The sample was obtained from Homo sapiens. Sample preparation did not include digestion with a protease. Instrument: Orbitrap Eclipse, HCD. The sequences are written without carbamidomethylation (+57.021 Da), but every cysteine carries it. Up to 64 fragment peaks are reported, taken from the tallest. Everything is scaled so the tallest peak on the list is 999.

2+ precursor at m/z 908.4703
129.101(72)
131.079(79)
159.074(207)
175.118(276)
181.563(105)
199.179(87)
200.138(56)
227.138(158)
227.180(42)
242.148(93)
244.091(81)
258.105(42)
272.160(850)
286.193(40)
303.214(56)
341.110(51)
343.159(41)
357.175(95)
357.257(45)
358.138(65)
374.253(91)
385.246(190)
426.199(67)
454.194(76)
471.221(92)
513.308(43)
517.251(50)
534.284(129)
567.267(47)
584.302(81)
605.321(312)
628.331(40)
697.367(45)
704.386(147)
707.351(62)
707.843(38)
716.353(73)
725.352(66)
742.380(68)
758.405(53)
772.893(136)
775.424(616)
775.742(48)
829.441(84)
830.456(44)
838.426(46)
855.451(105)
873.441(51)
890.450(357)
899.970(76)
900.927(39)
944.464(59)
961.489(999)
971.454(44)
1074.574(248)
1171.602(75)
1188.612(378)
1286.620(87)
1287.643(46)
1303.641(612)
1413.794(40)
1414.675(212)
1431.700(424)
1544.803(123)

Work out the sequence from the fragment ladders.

For the precursor at m/z 908.4703 in charge state 2+, the neutral mass is 1814.926 Da.

From the C-terminus, the y series, with water plus one proton (19.018) as its origin:
y1 175.118: +156.100 = R
y2 303.214: +128.096 = K
y3 374.253: +71.039 = A
y4 534.284: +160.031 = C(+57.02)
y5 605.321: +71.037 = A
y6 704.386: +99.065 = V
y7 775.424: +71.038 = A
y8 890.450: +115.026 = D
y9 961.489: +71.039 = A
y10 1074.574: +113.085 = L/I
y11 1188.612: +114.038 = N
y12 1303.641: +115.029 = D
y13 1431.700: +128.059 = Q
y14 1544.803: +113.103 = L/I
Delta mass, final y ion to intact peptide (MH+): 271.13 = a gap (could be D + R, in either order)

The b ions, taken from the N-terminus, build up from a proton (1.007):
b2 159.074: +158.067 = a gap (could be A + S, or G + T, in either order)
b3 272.160: +113.086 = L/I
b4 385.246: +113.086 = L/I
b5 513.308: +128.062 = Q
b6 628.331: +115.023 = D
b7 742.380: +114.049 = N
b8 855.451: +113.071 = L/I

Sequence with mass gaps: [158.067]LLQDNLADAVACAKR. I and L are not distinguished.

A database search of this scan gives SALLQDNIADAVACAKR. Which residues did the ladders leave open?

158.067: SA, 158.069 by calculation
Total: 1814.931 Da calculated, 1814.926 Da from the precursor.

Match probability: 99%
Fragment ions: 175.118 (y1), 303.214 (y2), 374.253 (y3), 534.284 (y4), 605.321 (y5), 704.386 (y6), 775.424 (y7), 890.450 (y8), 961.489 (y9), 1074.574 (y10), 1188.612 (y11), 1303.641 (y12), 1431.700 (y13), 716.353 (y13^2), 1544.803 (y14), 772.893 (y14^2), 829.441 (y15^2), 159.074 (b2), 272.160 (b3), 385.246 (b4), 513.308 (b5), 628.331 (b6), 742.380 (b7), 855.451 (b8), 286.193 (y2-NH3), 517.251 (y4-NH3), 758.405 (y7-NH3), 873.441 (y8-NH3), 944.464 (y9-NH3), 1171.602 (y11-NH3), 1286.620 (y12-NH3), 1414.675 (y13-NH3), 707.351 (y13-H2O^2), 707.843 (y13-NH3^2), 725.352 (b7-NH3), 838.426 (b8-NH3), 131.079 (a2), 899.970 (precursor-NH3^2), 200.138 (AK internal), 242.148 (LQ internal), 244.091 (QD internal), 343.159 (DNI internal), 357.175 (LQD internal), 358.138 (QDN internal), 471.221 (LQDN internal)